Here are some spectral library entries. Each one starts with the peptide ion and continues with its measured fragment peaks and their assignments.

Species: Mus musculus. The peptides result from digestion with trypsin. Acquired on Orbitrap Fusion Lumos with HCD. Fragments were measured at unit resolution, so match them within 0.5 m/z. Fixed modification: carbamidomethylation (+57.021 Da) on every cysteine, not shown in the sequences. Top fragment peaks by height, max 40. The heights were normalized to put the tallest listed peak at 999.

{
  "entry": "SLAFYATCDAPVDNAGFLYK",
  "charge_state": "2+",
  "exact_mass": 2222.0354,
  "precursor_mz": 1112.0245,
  "masses": [120.05, 129.03, 136.04, 147.09, 185.06, 191.08, 201.16, 271.24, 272.21, 283.19, 299.22, 310.26, 311.06, 350.08, 382.31, 391.16, 401.10, 411.22, 419.14, 423.25, 436.16, 448.08, 493.45, 506.13, 564.20, 627.21, 698.33, 709.30, 741.58, 769.47, 797.43, 812.32, 863.49, 882.74, 887.79, 898.23, 916.34, 927.31, 953.42, 954.52],
  "heights": [220, 359, 283, 800, 257, 260, 444, 238, 999, 244, 299, 354, 272, 217, 437, 404, 296, 298, 372, 307, 262, 291, 287, 254, 259, 336, 228, 275, 265, 223, 285, 695, 227, 229, 230, 250, 222, 315, 332, 311],
  "annotation": ["imm(F)", "y1-H2O", "imm(Y)", "y1", "", "", "b2", "", "b3", "", "", "y2", "", "", "", "", "b4-H2O", "", "b4", "y3", "", "", "", "", "b5-H2O", "y5", "y6", "", "", "", "", "y7", "", "", "", "", "", "y8", "", ""]
}
Confidence: 99%